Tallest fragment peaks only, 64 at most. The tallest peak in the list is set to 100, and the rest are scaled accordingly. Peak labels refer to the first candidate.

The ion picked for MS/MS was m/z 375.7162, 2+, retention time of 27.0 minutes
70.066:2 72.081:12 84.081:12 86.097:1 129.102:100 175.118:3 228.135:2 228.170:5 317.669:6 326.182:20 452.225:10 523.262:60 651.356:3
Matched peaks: y1 (175.12), y4 (452.23), y5 (523.26), y6 (651.36), y6^2 (326.18), b2 (228.17), y6-NH3^2 (317.67), imm(V) (72.08), imm(K-NH3) (84.08)
Possible identities: {"VKAGYGR": 0.99}
Calculated mass: 749.4184 Da | Precursor mass error: -0.8 ppm | Bonds covered: 4 of 6 | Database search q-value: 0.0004 | From protein: Large ribosomal subunit protein bL9 (rplI, Q88DF1) | Species: Pseudomonas putida | Residues whose order the peaks leave open: G4-G6

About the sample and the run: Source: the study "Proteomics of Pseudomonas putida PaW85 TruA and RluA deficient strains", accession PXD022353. organism=Pseudomonas putida KT2440. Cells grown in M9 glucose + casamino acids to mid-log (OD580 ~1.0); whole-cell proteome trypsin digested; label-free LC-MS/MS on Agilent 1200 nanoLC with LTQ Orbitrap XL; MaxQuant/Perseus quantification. The peptides result from digestion with trypsin. The instrument in this experiment was LTQ Orbitrap XL.